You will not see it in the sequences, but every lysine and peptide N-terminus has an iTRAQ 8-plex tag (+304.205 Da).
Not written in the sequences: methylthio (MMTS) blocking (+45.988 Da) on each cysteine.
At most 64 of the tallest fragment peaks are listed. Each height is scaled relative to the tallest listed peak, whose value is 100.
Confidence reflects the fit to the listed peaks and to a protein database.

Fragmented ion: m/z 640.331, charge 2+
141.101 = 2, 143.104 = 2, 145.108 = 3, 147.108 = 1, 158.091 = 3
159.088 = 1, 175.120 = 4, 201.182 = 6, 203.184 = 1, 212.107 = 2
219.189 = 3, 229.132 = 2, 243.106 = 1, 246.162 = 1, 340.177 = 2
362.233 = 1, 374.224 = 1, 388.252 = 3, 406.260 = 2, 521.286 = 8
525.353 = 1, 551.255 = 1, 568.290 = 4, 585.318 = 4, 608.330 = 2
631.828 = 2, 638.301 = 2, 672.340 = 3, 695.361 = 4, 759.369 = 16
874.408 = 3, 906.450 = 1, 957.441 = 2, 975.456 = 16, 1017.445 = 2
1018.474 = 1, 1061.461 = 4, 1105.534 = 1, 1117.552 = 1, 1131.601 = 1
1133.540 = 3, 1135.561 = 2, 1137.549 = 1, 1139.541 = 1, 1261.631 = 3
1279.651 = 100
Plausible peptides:
1. TDSSPNQAR | 0.99
Modified residues: only the fixed ones
Explained intensity: 69%
Cleavages seen: 6 of 8
Protein match: Polypyrimidine tract-binding protein 1 (PTBP1, P26599)
Organism: Homo sapiens
Stretches of unproven order: P5-N6, Q7-A8
Peak annotations:
158.091 y1-17
175.120 y1
229.132 y2-17
406.260 b1
521.286 b2
568.290 y5-17
585.318 y5
608.330 b3
631.828 precursor-17^2+
672.340 y6
695.361 b4
759.369 y7
874.408 y8
906.450 b6
1105.534 b8
1279.651 precursor

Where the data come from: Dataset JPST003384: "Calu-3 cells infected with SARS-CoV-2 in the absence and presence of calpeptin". The sample analysed here came from Homo sapiens. Enzyme used for proteolysis: trypsin. Which instrument? TripleTOF 5600.